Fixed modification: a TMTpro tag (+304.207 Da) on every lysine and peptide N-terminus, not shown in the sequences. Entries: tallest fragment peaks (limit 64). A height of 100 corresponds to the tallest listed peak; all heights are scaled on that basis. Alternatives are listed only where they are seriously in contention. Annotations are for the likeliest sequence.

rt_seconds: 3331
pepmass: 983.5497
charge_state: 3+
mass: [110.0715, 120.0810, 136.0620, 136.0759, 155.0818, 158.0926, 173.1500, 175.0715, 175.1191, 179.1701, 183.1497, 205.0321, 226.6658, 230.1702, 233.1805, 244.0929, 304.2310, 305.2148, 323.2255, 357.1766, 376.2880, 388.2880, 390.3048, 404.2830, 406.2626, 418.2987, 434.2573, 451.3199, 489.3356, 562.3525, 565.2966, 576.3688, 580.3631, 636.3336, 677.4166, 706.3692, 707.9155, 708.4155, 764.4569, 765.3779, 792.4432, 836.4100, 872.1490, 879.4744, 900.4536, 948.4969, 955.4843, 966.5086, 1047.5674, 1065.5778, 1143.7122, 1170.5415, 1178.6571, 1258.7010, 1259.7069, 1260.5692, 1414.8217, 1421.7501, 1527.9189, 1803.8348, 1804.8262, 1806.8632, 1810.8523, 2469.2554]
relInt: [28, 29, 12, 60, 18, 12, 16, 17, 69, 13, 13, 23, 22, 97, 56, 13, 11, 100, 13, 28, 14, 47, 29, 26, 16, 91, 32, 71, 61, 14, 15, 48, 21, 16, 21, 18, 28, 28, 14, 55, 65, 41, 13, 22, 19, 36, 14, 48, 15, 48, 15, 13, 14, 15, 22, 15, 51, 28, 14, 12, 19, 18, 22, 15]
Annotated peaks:
- 451.3199: y1 +K
- 580.3631: y2 +E
- 1143.7122: y4 +MK
- 1414.8217: y7 +PSS
- 707.9155: y7++
- 1527.9189: y8 +L
- 764.4569: y8++
- 418.2987: b1 +L
- 489.3356: b2 +A
- 576.3688: b3 +S
- 677.4166: b4 +T
- 792.4432: b5 +N(deam)
- 879.4744: b6 +S
- 966.5086: b7 +S
- 1065.5778: b8 +V
- 1178.6571: b9 +L
- 1421.7501: b12 +GAD
- 562.3525: y2-H2O
- 948.4969: b7-H2O
- 1047.5674: b8-H2O
- 390.3048: a1
- 244.0929: int GAD
- 357.1766: int LGAD
- 305.2148: whole tag
- 708.4155: y7++ isotope
Best candidate: LASTN(deam)SSVLGADLPSSMKEK (confident)
Precursor mass error: -2.9 ppm
Matched intensity: 48%
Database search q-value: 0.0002
From protein: Treacle protein (TCOF1, Q13428)
Location: 105-124
Species: Homo sapiens
Measured neutral mass: 2947.627 Da
Order not fixed by the main ion series: G10-D12, P14-S16, M17-K18

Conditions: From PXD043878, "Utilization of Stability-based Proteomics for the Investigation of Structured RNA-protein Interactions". The sample analysed here came from Homo sapiens. The sample: strain: LNCaP; material: nuclear lysate. The protease here was trypsin. Setup: Orbitrap Exploris 480, HCD.